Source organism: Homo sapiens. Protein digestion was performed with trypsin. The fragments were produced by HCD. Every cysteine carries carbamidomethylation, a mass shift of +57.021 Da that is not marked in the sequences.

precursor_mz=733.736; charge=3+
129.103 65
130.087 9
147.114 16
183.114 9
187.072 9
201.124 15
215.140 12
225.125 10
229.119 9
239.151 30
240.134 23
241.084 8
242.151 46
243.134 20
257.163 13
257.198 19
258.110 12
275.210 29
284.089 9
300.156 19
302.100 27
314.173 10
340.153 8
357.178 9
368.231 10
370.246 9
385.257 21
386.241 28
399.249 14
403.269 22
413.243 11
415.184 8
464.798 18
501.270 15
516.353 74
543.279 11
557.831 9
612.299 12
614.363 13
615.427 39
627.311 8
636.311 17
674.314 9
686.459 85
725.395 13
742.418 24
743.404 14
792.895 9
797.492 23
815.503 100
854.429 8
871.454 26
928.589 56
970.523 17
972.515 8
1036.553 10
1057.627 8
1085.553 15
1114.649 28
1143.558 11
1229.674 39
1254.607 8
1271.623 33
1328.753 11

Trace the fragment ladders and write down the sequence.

With a charge of 3+, the precursor at m/z 733.736 amounts to 2198.186 Da as a neutral molecule.

From a start of water plus a proton (19.018), the y ions read from the C-terminal end:
y1 147.114: +128.096 = K
y2 275.210: +128.096 = K
y3 403.269: +128.059 = Q
y4 516.353: +113.084 = L/I
y5 615.427: +99.074 = V
y6 686.459: +71.032 = A
y7 815.503: +129.044 = E
y8 928.589: +113.086 = L/I
y9 1057.627: +129.038 = E
y10 1114.649: +57.022 = G
y11 1229.674: +115.025 = D
y12 1328.753: +99.079 = V
From the final y ion to the whole peptide (MH+): 870.44 = a gap that this step does not resolve

Reading the b ions from the N-terminus, with a proton (1.007) as the start:
b2 257.198: +256.191 = a gap consistent with K + K
b3 386.241: +129.043 = E
b4 501.270: +115.029 = D
b5 614.363: +113.093 = L/I
b6 742.418: +128.055 = Q
b7 871.454: +129.036 = E
b8 970.523: +99.069 = V
b9 1085.553: +115.030 = D
b ion 1271.623: +186.070 = a gap consistent with W, or A + D, or E + G

Sequence with mass gaps: [256.191 Da]EDLQEVDGELEAVLQKK. Read L as L or I.

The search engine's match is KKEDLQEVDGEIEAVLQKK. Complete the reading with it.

256.191 = KK (calculated 256.190)
Peptide mass: 2198.179 Da (calculated).

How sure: very high
Peaks accounted for: 815.503: y7; 686.459: y6; 516.353: y4; 129.103: b2^2; 928.589: y8; 242.151: internal LQ; 615.427: y5; 1229.674: y11; 1271.623: b11; 275.210: y2; 386.241: b3; 1114.649: y10; 302.100: internal DGE; 871.454: b7; 742.418: b6; 797.492: y7-18; 403.269: y3; 385.257: y3-18; 243.134: internal EI; 300.156: internal GEI; 257.198: b2; 464.798: y8^2; 636.311: b11^2; 970.523: b8; 147.114: y1; 201.124: internal DL-28; 501.270: b4; 1085.553: b9; 399.249: y7-18^2; 257.163: internal QK; 725.395: b6-17; 614.363: b5; 258.110: internal QE; 215.140: internal EI-28; 1328.753: y12; 543.279: b9^2; 413.243: internal IEAV; 314.173: internal IEA; 368.231: b3-18; 225.125: internal EI-18; 130.087: y1-17; 284.089: internal DGE-18; 370.246: internal LQK; 792.895: b14^2; 357.178: internal DLQ; 229.119: internal DL; 557.831: y10^2; 187.072: internal GE; 854.429: b7-17; 1057.627: y9; 627.311: b11-18^2; 1254.607: b11-17; 415.184: internal DGEI